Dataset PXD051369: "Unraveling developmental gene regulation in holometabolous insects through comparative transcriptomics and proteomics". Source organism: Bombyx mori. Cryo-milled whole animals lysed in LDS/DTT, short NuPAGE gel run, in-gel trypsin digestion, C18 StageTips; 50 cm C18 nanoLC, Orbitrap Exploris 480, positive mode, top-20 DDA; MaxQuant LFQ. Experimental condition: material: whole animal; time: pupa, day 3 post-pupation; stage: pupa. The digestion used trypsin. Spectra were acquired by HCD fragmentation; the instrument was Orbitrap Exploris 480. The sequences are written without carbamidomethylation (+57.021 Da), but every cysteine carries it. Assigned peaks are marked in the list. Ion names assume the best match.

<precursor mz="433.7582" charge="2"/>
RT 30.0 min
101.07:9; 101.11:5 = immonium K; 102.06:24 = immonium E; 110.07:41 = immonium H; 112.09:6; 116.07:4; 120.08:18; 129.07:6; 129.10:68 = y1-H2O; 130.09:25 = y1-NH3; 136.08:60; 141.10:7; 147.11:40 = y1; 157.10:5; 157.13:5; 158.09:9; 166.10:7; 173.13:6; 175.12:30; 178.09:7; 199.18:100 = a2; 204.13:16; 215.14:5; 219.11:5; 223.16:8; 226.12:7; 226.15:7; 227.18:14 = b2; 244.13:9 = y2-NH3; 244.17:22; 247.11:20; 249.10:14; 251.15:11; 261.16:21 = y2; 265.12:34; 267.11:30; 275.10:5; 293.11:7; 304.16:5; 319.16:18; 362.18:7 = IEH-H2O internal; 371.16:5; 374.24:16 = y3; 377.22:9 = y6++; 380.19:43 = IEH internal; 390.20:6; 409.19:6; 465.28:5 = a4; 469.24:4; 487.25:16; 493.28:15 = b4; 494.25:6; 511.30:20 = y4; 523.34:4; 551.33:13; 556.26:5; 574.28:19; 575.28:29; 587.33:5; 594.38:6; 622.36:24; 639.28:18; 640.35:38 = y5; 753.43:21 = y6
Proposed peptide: LIEHINK (95%)
PTMs: none | Theoretical neutral mass: 865.5022 Da | Error: -0.4 ppm | Matched intensity: 48% | Cleavages seen: 6 of 6 | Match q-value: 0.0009